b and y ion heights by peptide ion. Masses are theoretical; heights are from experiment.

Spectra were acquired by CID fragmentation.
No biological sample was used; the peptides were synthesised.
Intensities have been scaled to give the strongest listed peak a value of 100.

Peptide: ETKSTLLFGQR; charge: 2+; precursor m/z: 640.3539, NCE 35
231.098 1 b(2)
274.140 5 b(5) 2+
303.178 17 y(2)
330.682 8 b(6) 2+
359.193 8 b(3)
360.199 25 y(3)
367.221 3 y(6) 2+
387.224 7 b(7) 2+
446.225 8 b(4)
460.758 35 b(8) 2+
461.261 8 y(8) 2+
489.269 7 b(9) 2+
507.267 55 y(4)
525.309 84 y(9) 2+
547.272 26 b(5)
553.298 30 b(10) 2+
620.352 100 y(5)
660.356 9 b(6)
733.436 24 y(6)
773.440 21 b(7)
834.483 35 y(7)
920.509 10 b(8)
921.515 57 y(8)
977.530 3 b(9)
1049.610 5 y(9)
1105.589 28 b(10)
1150.658 7 y(10)

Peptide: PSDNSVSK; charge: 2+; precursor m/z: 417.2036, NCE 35
147.113 3 y(1)
185.092 23 b(2)
234.145 29 y(2)
300.119 10 b(3)
333.213 20 y(3)
534.288 19 y(5)
649.315 74 y(6)
687.294 13 b(7)
736.347 100 y(7)

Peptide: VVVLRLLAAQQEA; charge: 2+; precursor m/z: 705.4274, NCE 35
199.144 1 b(2)
219.098 1 y(2)
298.213 1 b(3)
347.156 14 y(3)
397.287 1 b(7) 2+
411.297 1 b(4)
432.805 1 b(8) 2+
468.324 1 b(9) 2+
475.215 23 y(4)
500.283 1 y(9) 2+
532.353 1 b(10) 2+
546.252 41 y(5)
556.825 1 y(10) 2+
567.398 5 b(5)
596.382 9 b(11) 2+
606.359 5 y(11) 2+
617.289 59 y(6)
655.893 1 y(12) 2+
660.904 28 b(12) 2+
680.482 7 b(6)
730.373 5 y(7)
793.566 100 b(7)
843.457 5 y(8)
864.603 86 b(8)
935.640 72 b(9)
999.558 2 y(9)
1063.699 36 b(10)
1112.642 3 y(10)
1191.757 8 b(11)
1211.711 1 y(11)
1320.800 1 b(12)

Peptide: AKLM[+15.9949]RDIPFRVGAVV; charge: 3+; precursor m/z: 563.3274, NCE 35
200.139 3 b(2)
217.155 3 y(2)
288.192 1 y(3)
300.695 1 y(6) 2+
313.223 2 b(3)
345.213 1 y(4)
374.229 1 y(7) 2+
422.739 2 b(7) 2+
422.756 2 y(8) 2+
444.282 1 y(5)
460.259 1 b(4)
471.266 5 b(8) 2+
479.298 4 y(9) 2+
536.811 3 y(10) 2+
544.800 1 b(9) 2+
600.383 3 y(6)
614.862 1 y(11) 2+
616.360 1 b(5)
622.850 3 b(10) 2+
672.384 3 b(11) 2+
688.379 9 y(12) 2+
700.895 6 b(12) 2+
731.387 10 b(6)
736.414 69 b(13) 2+
744.921 60 y(13) 2+
747.451 9 y(7)
785.948 8 b(14) 2+
808.969 1 y(14) 2+
844.471 100 b(7)
844.504 100 y(8)
941.524 1 b(8)
957.588 6 y(9)
1072.615 1 y(10)
1088.592 1 b(9)

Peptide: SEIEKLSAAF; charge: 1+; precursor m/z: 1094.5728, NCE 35
330.166 1 b(3)
395.193 1 y(4)
459.209 8 b(4)
508.277 1 y(5)
587.304 8 b(5)
636.372 7 y(6)
700.388 37 b(6)
765.414 4 y(7)
787.420 18 b(7)
858.457 49 b(8)
878.498 5 y(8)
929.494 100 b(9)
1007.541 1 y(9)